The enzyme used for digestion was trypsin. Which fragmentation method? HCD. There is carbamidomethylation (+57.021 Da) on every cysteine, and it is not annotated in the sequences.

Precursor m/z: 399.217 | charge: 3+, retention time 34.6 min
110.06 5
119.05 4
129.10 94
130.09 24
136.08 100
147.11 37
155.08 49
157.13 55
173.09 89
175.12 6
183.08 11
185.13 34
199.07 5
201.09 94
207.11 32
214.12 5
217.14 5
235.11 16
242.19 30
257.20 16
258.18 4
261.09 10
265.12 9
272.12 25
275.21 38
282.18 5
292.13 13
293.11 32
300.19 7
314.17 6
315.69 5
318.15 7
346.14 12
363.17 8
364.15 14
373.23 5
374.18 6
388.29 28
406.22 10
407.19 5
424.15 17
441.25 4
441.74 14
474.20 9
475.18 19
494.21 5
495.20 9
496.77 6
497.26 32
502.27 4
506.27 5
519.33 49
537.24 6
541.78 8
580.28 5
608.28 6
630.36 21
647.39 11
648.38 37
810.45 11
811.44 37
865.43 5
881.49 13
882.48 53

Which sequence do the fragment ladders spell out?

The precursor is at m/z 399.217, its charge is 3+, and its neutral mass is 1194.629 Da.

y series, C-terminal end first, starting from the mass of water plus a proton (19.018):
y1 147.11: +128.09 = K
y2 275.21: +128.10 = K
y3 388.29: +113.08 = L/I
y4 519.33: +131.04 = M
y5 648.38: +129.05 = perhaps E
y6 811.44: +163.06 = Y
y7 882.48: +71.04 = A
From the last y ion to the whole peptide (MH+): 313.16 = residues left unassigned

b series, N-terminal residue first, counted from a proton (1.007):
b2 185.13: +184.12 = a mass that would fit A + L/I
b3 314.17: +129.04 = E

Reading, N- to C-terminus: <184.12>EAY<129.05>MLKK (unresolved stretches are given as masses). I and L are not distinguished.

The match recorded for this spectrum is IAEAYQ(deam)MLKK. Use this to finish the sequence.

184.12 Da is IA, whose residues add up to 184.121.
129.05 Da is Q(deam), whose residues add up to 129.043.
Peptide mass: 1194.632 Da (calculated).

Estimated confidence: 99%
Interpreted peaks: [(129.10, "y1-18"), (130.09, "y1-17"), (136.08, "imm(Y)"), (147.11, "y1"), (157.13, "a2"), (173.09, "AE-28 internal"), (183.08, "AE-18 internal"), (185.13, "b2"), (201.09, "AE internal"), (207.11, "AY-28 internal"), (235.11, "AY internal"), (242.19, "LK internal"), (257.20, "y2-18"), (258.18, "y2-17"), (261.09, "Q(deam)M internal"), (265.12, "YQ(deam)-28 internal"), (272.12, "AEA internal"), (275.21, "y2"), (293.11, "YQ(deam) internal"), (314.17, "b3"), (346.14, "EAY-18 internal"), (364.15, "EAY internal"), (373.23, "MLK internal"), (374.18, "Q(deam)ML internal"), (388.29, "y3"), (406.22, "y6^2+"), (424.15, "YQ(deam)M internal"), (441.74, "y7^2+"), (495.20, "AYQ(deam)M internal"), (497.26, "y8-18^2+"), (502.27, "Q(deam)MLK internal"), (506.27, "y8^2+"), (519.33, "y4"), (537.24, "YQ(deam)ML internal"), (541.78, "y9^2+"), (648.38, "y5"), (811.44, "y6"), (882.48, "y7")]